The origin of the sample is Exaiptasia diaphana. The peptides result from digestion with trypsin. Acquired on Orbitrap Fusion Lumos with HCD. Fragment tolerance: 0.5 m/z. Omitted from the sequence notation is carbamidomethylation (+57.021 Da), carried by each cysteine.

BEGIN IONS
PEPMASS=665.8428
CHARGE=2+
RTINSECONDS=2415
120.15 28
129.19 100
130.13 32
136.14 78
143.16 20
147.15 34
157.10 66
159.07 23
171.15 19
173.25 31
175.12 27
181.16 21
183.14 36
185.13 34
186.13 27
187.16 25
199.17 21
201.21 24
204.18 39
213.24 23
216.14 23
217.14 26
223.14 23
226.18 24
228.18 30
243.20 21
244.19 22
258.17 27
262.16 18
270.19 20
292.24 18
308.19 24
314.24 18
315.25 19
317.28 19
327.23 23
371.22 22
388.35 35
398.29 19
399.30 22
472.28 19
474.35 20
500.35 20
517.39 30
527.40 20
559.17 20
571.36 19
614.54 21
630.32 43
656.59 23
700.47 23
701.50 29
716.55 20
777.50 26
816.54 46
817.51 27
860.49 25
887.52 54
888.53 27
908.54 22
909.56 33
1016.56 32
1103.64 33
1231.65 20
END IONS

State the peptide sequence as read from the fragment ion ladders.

The precursor at m/z 665.8428, charge 2+, has a neutral mass of 1329.671 Da.

y series, reading in from the C-terminus, initial value water plus a proton (19.018):
y1 147.15: +128.13 = K/Q
y2 204.18: +57.03 = G
y3 317.28: +113.10 = L/I
y4 388.35: +71.07 = A
y5 517.39: +129.04 = E
y7 701.50: +184.11 = possibly A + L/I, or P + S
y8 816.54: +115.04 = D
y9 887.52: +70.98 = A
y10 1016.56: +129.04 = E
y11 1103.64: +87.08 = S
y? 1231.65: +128.01 = possibly K/Q, or A + G
MH+ exceeds the last y ion by 99.03, corresponding to V

The b ladder begins at 1.007 (a proton) and is read from the N-terminus:
b? 157.10: +156.09 = possibly R, or G + V
b? 228.18: +71.08 = A
b? 315.25: +87.07 = S
b? 630.32: +315.07 = possibly E + W

Between the cleavages of b 157.10 and y 1231.65, by the precursor mass: 57.06 = G

Putting the steps together: VGASEAD<gap 184.11>EALG(K/Q). This is not a full sequence. Mass does not tell L from I, so L stands for either.

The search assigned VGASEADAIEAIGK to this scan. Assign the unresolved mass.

184.11 Da is AI, whose residues add up to 184.121.
Its calculated mass is 1329.678 Da, and the precursor gives 1329.671.

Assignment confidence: very high
Peak labels: a2 129.19 | b2 157.10 | y9 887.52 | y8 816.54 | b7 630.32 | y2 204.18 | y4 388.35 | y1 147.15 | y11 1103.64 | y10 1016.56 | y5 517.39 | b3 228.18 | y7 701.50 | y8 13C 817.51 | y9 13C 888.53 | y5-NH3 500.35 | y13 1231.65 | y3 317.28 | b4 315.25